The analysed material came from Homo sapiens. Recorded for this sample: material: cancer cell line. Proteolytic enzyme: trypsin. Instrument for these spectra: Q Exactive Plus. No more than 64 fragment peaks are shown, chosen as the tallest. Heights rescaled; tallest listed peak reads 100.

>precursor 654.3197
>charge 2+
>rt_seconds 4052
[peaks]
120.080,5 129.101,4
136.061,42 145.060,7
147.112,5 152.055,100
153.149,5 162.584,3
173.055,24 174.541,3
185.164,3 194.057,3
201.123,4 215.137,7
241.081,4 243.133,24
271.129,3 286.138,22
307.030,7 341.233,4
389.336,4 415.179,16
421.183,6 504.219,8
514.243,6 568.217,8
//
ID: (+43.01)-ELEVLLM(+15.99)C(+57.02)NK [probable]
Modifications: carbamylation on the N-terminus, oxidation on M7 and carbamidomethylation on C8; Chemical formula: C54H94N14O19S2; Monoisotopic mass: 1306.6261 Da; Backbone bonds with an ion: 7 of 9; Source protein: Large ribosomal subunit protein eL32 (RPL32, P62910); Residues: 84-93; Species: Homo sapiens; Observed mass: 1306.625 Da
Peak identities: y1 at 147.112, y3 at 421.183, y4 at 568.217, b1 at 173.055, b2 at 286.138, b3 at 415.179, b4 at 514.243, y1-H2O at 129.101, y4-CH4SO at 504.219, a1 at 145.060